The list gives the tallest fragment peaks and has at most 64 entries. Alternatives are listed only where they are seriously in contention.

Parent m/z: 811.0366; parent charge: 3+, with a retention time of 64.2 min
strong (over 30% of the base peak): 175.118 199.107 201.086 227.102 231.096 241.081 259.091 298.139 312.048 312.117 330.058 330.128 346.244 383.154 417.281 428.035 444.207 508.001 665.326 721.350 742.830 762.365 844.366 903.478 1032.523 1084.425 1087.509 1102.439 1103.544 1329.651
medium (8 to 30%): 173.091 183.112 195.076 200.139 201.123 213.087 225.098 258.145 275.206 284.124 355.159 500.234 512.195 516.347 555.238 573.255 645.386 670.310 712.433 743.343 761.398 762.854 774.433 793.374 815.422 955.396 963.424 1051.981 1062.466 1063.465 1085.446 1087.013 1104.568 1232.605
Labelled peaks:
275.206  y2
346.244  y3
417.281  y4
516.347  y5
645.386  y6
774.433  y7
903.478  y8
1032.523  y9
1103.544  y10
1232.605  y11
1329.651  y12
665.326  y12^2+
1087.013  y20^2+
259.091  b2
330.128  b3
844.366  b8
1102.439  b10
721.350  y13-17^2+
241.081  b2-18
312.117  b3-18
383.154  b4-18
512.195  b5-18
955.396  b9-18
1084.425  b10-18
231.096  a2
173.091  int. EA-28
199.107  int. EP-28
200.139  int. AK
201.086  int. EA
227.102  int. EP
258.145  int. EK
298.139  int. PEA
444.207  int. EEKG
Interpretation: EEAAEEKGEEPEAEEEEVAAKK - near certain, 99%
Mods: none | Calculated monoisotopic mass: 2430.0922 Da | Precursor mass error: -1.7 ppm | Cleavages seen: 14 of 21 | Measured neutral mass: 2430.088 Da | Residues the ladder does not order: A4-G8

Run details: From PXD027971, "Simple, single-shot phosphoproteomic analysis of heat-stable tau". The study covers Macaca mulatta and Rattus norvegicus. Sample conditions: material: dorsolateral prefrontal cortex; time: 28.6 years of age; age group: aged; extract: heat-stable fraction, TiO2 phosphopeptide enrichment. The protease here was trypsin. Analysis was carried out on Q Exactive.